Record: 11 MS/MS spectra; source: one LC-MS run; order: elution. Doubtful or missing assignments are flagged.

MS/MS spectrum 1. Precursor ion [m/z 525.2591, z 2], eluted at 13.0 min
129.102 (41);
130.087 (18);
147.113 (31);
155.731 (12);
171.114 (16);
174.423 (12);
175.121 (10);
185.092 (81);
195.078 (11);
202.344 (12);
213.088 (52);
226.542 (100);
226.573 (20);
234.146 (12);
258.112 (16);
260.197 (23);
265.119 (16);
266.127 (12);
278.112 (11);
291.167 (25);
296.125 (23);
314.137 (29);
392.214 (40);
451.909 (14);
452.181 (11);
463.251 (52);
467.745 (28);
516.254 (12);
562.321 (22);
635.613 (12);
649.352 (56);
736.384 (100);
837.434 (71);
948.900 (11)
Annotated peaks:
* 736.384 = y8+
* 185.092 = a2+
* 837.434 = y9+
* 649.352 = y7+
* 463.251 = y5+
* 213.088 = b2+
* 129.102 = y1-H2O+
* 392.214 = y4+
* 147.113 = y1+
* 314.137 = b3+
* 467.745 = y10++
* 291.167 = y3+
* 296.125 = b3-H2O+
* 562.321 = y6+
* 130.087 = y1-NH3+
* 171.114 = internal-VA
* 516.254 = prec-H2O++
* 234.146 = y2+
* 195.078 = b2-H2O+
First choice: DPTSSVATGSK, 99%
Calculated mass: 1048.5037 Da

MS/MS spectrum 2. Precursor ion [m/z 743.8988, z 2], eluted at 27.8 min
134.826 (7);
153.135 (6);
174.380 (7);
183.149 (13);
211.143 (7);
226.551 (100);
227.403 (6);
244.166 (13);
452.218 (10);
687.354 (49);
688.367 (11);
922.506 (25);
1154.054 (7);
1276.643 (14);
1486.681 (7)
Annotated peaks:
* 687.354 = y15++
* 922.506 = y10+
* 1276.643 = y14+
* 183.149 = a2+
* 244.166 = y2+
* 211.143 = b2+
First choice: IPPEGAPPAGSAPTPK, 90%
Calculated mass: 1485.7827 Da; From protein: Uncharacterized protein (FOMPIDRAFT_98264, S8DK41)

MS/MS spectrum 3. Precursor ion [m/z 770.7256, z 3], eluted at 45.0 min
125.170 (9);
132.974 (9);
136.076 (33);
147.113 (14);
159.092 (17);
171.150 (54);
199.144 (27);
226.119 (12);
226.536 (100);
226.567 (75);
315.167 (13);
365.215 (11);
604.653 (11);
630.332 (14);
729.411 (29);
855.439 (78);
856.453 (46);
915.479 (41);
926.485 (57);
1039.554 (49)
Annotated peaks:
* 171.150 = a2+
* 915.479 = y9+
* 136.076 = immonium Y
* 729.411 = y7+
* 199.144 = b2+
* 147.113 = y1+
* 315.167 = internal-ADK
First choice: VVYNADKGTYANVGEPTEAALK, 60%

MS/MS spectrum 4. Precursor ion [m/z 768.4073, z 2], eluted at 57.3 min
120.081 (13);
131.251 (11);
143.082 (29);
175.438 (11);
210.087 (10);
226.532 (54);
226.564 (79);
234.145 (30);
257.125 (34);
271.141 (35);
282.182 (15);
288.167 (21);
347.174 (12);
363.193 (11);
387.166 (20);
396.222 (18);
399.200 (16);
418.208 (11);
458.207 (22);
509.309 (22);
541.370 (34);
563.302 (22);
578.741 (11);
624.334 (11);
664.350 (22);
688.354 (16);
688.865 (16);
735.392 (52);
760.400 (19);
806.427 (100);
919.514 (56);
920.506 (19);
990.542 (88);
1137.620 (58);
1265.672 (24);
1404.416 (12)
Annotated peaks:
* 806.427 = y8+
* 990.542 = y10+
* 1137.620 = y11+
* 919.514 = y9+
* 735.392 = y7+
* 271.141 = b3+
* 257.125 = internal-QQ
* 234.145 = y2+
* 143.082 = b2+
* 1265.672 = y12+
* 664.350 = y6+
* 563.302 = y5+
* 399.200 = b4+
* 688.865 = y13-NH3++
* 120.081 = immonium F
* 347.174 = internal-QFA
* 363.193 = y3+
* 624.334 = y12-H2O++
First choice: AAQQFAIAATSLESK, 99%
Calculated mass: 1534.7991 Da; From protein: Pyruvate decarboxylase (FOMPIDRAFT_1025354, S8DTF3)

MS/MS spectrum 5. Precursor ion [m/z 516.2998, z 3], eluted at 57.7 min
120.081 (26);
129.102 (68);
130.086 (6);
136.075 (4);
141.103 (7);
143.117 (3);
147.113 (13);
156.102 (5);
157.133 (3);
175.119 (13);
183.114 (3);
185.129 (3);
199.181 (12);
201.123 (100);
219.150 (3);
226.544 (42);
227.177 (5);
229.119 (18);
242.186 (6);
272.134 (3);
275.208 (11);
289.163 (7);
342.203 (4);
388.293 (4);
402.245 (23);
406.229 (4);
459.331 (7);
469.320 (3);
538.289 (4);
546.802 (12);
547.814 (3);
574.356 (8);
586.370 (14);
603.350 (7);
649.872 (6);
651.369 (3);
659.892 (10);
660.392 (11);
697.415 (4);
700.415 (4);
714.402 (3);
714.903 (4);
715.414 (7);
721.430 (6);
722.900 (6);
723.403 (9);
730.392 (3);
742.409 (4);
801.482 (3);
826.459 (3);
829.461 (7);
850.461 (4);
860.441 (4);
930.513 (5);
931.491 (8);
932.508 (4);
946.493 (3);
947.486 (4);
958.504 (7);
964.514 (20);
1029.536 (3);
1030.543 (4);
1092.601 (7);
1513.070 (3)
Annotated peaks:
* 201.123 = a2+
* 129.102 = y1-H2O+
* 120.081 = immonium F
* 964.514 = y8+
* 229.119 = b2+
* 147.113 = y1+
* 546.802 = y9++
* 199.181 = internal-IL-CO
* 275.208 = y2+
* 660.392 = y11++ M+1
* 659.892 = y11++
* 574.356 = y5+
* 459.331 = y4+
* 603.350 = y10++
* 1092.601 = y9+
* 130.086 = y1-NH3+
* 242.186 = internal-LK
* 721.430 = y6+
* 227.177 = internal-IL
* 342.203 = b3+
* 538.289 = y9-NH3++
* 388.293 = y3+
* 850.461 = y7+
* 947.486 = y8-NH3+
* 651.369 = y11-NH3++
* 157.133 = internal-AL-CO
* 185.129 = internal-AL
* 946.493 = y8-H2O+
* 826.459 = b7+
First choice: DILLKNEFDALKK, 99%
Calculated mass: 1545.8766 Da; From protein: cytochrome-b5 reductase (FOMPIDRAFT_161535, S8E7L5)

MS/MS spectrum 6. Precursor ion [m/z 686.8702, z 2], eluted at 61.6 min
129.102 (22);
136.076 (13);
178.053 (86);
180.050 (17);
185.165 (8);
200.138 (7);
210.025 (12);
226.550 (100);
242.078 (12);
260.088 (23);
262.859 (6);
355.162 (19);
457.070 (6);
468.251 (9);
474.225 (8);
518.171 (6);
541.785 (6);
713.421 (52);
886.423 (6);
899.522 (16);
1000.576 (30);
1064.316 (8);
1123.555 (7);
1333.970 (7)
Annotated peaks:
* 713.421 = y7+
* 1000.576 = y10+
* 260.088 = b3+
* 129.102 = y1-H2O+
* 355.162 = b4-H2O+
* 899.522 = y9+
* 242.078 = b3-H2O+
* 474.225 = b5+
First choice: DGSITSVPAADLVK, 90%
Calculated mass: 1371.7246 Da; From protein: Cation-transporting P-type ATPase N-terminal domain-containing protein (FOMPIDRAFT_41618, S8E4T6)

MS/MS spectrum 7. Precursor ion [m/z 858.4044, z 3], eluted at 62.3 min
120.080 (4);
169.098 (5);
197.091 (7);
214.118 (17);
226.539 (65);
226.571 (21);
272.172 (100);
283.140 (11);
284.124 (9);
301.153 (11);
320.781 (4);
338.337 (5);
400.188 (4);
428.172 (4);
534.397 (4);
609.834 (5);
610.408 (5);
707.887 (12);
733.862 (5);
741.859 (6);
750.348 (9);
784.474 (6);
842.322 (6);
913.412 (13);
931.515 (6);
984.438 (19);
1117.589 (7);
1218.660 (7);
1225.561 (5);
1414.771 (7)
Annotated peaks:
* 272.172 = y2+
* 984.438 = y8+
* 214.118 = b2+
* 913.412 = y7+
* 283.140 = b3-H2O+
* 301.153 = b3+
* 750.348 = y6+
* 284.124 = b3-NH3+
* 197.091 = b2-NH3+
* 120.080 = immonium F
First choice: VNSLSPGHIYTTM(+15.99)TAAYFDTDPR, 90%
Calculated mass: 2572.1904 Da; From protein: NAD-binding protein (FOMPIDRAFT_134270, S8G6S7)

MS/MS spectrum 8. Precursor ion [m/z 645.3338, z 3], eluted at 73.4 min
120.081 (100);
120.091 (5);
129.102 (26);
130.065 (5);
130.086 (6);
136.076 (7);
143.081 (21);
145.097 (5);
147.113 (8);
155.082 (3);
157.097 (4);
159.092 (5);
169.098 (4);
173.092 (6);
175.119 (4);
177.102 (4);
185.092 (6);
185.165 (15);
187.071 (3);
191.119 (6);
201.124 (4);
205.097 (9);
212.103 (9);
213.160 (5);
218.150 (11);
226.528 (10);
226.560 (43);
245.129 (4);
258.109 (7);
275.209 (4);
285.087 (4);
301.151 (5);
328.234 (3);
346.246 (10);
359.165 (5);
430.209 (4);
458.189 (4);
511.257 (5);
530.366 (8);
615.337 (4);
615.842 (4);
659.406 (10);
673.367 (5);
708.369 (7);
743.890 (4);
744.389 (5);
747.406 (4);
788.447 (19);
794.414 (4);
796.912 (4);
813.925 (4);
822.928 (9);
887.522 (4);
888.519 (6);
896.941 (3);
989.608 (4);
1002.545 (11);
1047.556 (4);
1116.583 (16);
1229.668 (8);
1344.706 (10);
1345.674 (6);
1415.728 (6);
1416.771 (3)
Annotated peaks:
* 120.081 = immonium F
* 129.102 = y1-H2O+
* 143.081 = b2+
* 788.447 = y7+
* 1116.583 = y10+
* 218.150 = y2+
* 1002.545 = y9+
* 1344.706 = y12+
* 659.406 = y6+
* 346.246 = y3+
* 205.097 = internal-FG
* 822.928 = y16++
* 1229.668 = y11+
* 147.113 = y1+
* 530.366 = y5+
* 258.109 = internal-AAD
* 708.369 = y13++
* 173.092 = internal-TA
* 1415.728 = y13+
* 130.086 = y1-NH3+
* 301.151 = internal-GTAA
* 145.097 = internal-TA-CO
* 744.389 = y14++ M+1
* 887.522 = y8+
* 430.209 = b5-H2O+
* 201.124 = y2-NH3+
* 794.414 = y15++
* 615.842 = y11++ M+1
* 177.102 = internal-FG-CO
* 458.189 = internal-DLND
* 615.337 = y11++
* 813.925 = y16-H2O++
* 743.890 = y14++
* 155.082 = internal-TA-H2O
* 187.071 = internal-AD
* 328.234 = y3-H2O+
First choice: AAFGTAADLNDVEEALKAK, 99%
Calculated mass: 1932.9793 Da; From protein: alanine--glyoxylate transaminase (FOMPIDRAFT_1023472, S8E8E7)

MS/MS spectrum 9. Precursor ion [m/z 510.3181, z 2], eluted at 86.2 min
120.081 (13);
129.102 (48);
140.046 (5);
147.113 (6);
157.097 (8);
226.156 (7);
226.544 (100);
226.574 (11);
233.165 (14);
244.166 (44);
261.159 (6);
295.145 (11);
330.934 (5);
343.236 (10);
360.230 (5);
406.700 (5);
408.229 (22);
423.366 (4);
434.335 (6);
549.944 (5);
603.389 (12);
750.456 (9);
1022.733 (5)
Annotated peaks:
* 129.102 = a2+
* 244.166 = y2+
* 408.229 = internal-IFF
* 233.165 = internal-IF-CO
* 120.081 = immonium F
* 603.389 = y5+
* 295.145 = internal-FF
* 343.236 = y3+
* 750.456 = y6+
* 157.097 = b2+
* 226.156 = y2-H2O+
* 261.159 = internal-IF
* 147.113 = y1+
* 360.230 = internal-VIF
First choice: GVIFFLVPK, 99%
Calculated mass: 1018.6215 Da

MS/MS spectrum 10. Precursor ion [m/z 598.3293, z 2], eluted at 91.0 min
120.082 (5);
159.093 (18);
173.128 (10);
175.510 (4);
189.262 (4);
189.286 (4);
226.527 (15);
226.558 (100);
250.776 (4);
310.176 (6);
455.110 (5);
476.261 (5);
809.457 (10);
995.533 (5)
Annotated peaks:
* 159.093 = immonium W
* 809.457 = y6+
* 173.128 = a2+
* 310.176 = y2+
* 995.533 = y7+
First choice: LSWSIWLYK, 90%
Calculated mass: 1194.6437 Da

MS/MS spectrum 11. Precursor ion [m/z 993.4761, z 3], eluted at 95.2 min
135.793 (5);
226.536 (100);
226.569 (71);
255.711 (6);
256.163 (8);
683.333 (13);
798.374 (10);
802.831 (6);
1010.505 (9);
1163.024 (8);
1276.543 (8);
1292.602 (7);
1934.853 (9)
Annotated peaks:
* 683.333 = y6+
* 798.374 = y7+
* 1010.505 = y9+
* 256.163 = b3+
First choice: GVVTWLASDASTFC(+57.02)TGSDIIVDGGHRAW, 60%

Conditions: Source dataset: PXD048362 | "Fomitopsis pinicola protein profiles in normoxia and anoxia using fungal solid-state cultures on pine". Sample species: Fomitopsis pinicola. Enzyme: trypsin. Which instrument? Orbitrap Exploris 480.